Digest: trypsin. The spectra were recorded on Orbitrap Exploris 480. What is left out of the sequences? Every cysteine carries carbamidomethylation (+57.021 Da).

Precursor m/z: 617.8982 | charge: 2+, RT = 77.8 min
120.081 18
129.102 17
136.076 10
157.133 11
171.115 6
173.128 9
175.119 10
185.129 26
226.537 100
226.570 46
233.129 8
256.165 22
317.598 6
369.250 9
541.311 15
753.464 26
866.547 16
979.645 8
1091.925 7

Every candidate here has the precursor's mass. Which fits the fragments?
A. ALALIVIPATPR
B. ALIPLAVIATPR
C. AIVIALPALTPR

A fits best. The counts of b and y ions that match are 7 for A, 2 for B and 2 for C.

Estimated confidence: high
Matched peaks:
b(2)+ 185.129
y(7)+ 753.464
b(3)+ 256.165
y(8)+ 866.547
y(5)+ 541.311
a(2)+ 157.133
y(1)+ 175.119
b(4)+ 369.250